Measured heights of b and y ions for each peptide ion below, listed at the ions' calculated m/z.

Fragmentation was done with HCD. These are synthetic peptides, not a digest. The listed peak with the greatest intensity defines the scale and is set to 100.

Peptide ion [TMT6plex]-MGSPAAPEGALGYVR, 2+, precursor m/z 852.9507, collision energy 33
Masse 175.119 Int. 48 y1+
Masse 274.187 Int. 6 y2+
Masse 361.211 Int. 53 b1+
Masse 418.232 Int. 42 b2+
Masse 481.259 Int. 3 y9++
Masse 494.272 Int. 9 y4+
Masse 505.264 Int. 100 b3+
Masse 600.822 Int. 3 y12++
Masse 607.356 Int. 7 y5+
Masse 673.354 Int. 50 b5+
Masse 678.393 Int. 4 y6+
Masse 735.415 Int. 49 y7+
Masse 744.391 Int. 98 b6+
Masse 864.457 Int. 3 y8+
Masse 961.510 Int. 61 y9+
Masse 970.487 Int. 16 b8+
Masse 1027.508 Int. 6 b9+
Masse 1032.547 Int. 18 y10+
Masse 1098.545 Int. 16 b10+
Masse 1103.584 Int. 8 y11+
Masse 1200.637 Int. 66 y12+
Masse 1211.629 Int. 5 b11+
Masse 1268.651 Int. 7 b12+
Masse 1287.669 Int. 12 y13+
Masse 1344.691 Int. 30 y14+
Masse 1431.714 Int. 5 b13+

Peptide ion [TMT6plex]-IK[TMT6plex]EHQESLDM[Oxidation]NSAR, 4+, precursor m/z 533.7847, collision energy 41
Masse 175.119 Int. 15 y1+
Masse 246.156 Int. 6 y2+
Masse 322.876 Int. 10 b4+++
Masse 333.188 Int. 11 y3+
Masse 343.254 Int. 4 b1+
Masse 350.760 Int. 9 b2++
Masse 365.562 Int. 27 b5+++
Masse 408.576 Int. 12 b6+++
Masse 415.281 Int. 77 b3++
Masse 437.587 Int. 8 b7+++
Masse 447.231 Int. 18 y4+
Masse 483.810 Int. 100 b4++
Masse 513.624 Int. 2 b9+++
Masse 547.840 Int. 19 b5++
Masse 594.266 Int. 7 y5+
Masse 612.361 Int. 15 b6++
Masse 655.877 Int. 10 b7++
Masse 700.512 Int. 1 b2+
Masse 709.293 Int. 9 y6+
Masse 712.419 Int. 1 b8++
Masse 769.933 Int. 5 b9++
Masse 822.377 Int. 2 y7+
Masse 829.555 Int. 3 b3+
Masse 909.409 Int. 3 y8+
Masse 966.614 Int. 2 b4+

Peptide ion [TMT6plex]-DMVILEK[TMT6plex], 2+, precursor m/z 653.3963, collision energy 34
Masse 345.197 Int. 68 b1+
Masse 376.276 Int. 67 y1+
Masse 476.238 Int. 70 b2+
Masse 505.318 Int. 45 y2+
Masse 575.306 Int. 100 b3+
Masse 618.402 Int. 73 y3+
Masse 688.390 Int. 78 b4+
Masse 731.486 Int. 74 y4+
Masse 801.474 Int. 41 b5+
Masse 830.555 Int. 29 y5+
Masse 930.517 Int. 42 b6+
Masse 961.595 Int. 35 y6+

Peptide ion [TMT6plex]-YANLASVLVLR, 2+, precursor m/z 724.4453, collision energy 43
Masse 175.119 Int. 100 y1+
Masse 288.203 Int. 10 y2+
Masse 387.271 Int. 8 y3+
Masse 393.234 Int. 40 b1+
Masse 464.271 Int. 20 b2+
Masse 500.355 Int. 7 y4+
Masse 578.314 Int. 50 b3+
Masse 599.424 Int. 4 y5+
Masse 686.456 Int. 7 y6+
Masse 691.398 Int. 31 b4+
Masse 757.493 Int. 12 y7+
Masse 762.435 Int. 24 b5+
Masse 849.467 Int. 42 b6+
Masse 870.577 Int. 8 y8+
Masse 948.535 Int. 20 b7+
Masse 984.620 Int. 10 y9+
Masse 1055.657 Int. 19 y10+
Masse 1061.619 Int. 13 b8+
Masse 1160.688 Int. 2 b9+
Masse 1273.772 Int. 6 b10+

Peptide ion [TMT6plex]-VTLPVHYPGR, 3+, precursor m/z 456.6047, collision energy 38
Masse 175.119 Int. 21 y1+
Masse 232.140 Int. 3 y2+
Masse 315.161 Int. 17 y5++
Masse 329.193 Int. 65 y3+
Masse 329.239 Int. 19 b1+
Masse 430.286 Int. 52 b2+
Masse 438.779 Int. 2 b6++
Masse 492.257 Int. 52 y4+
Masse 543.370 Int. 100 b3+
Masse 629.315 Int. 36 y5+
Masse 640.423 Int. 11 b4+
Masse 728.384 Int. 7 y6+
Masse 739.492 Int. 31 b5+
Masse 825.437 Int. 7 y7+

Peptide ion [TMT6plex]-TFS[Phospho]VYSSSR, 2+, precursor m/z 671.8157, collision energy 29
Masse 175.119 Int. 78 y1+
Masse 262.151 Int. 23 y2+
Masse 331.218 Int. 100 b1+
Masse 349.183 Int. 24 y3+
Masse 436.215 Int. 45 y4+
Masse 478.286 Int. 30 b2+
Masse 599.278 Int. 44 y5+
Masse 698.347 Int. 81 y6+
Masse 907.416 Int. 21 b5+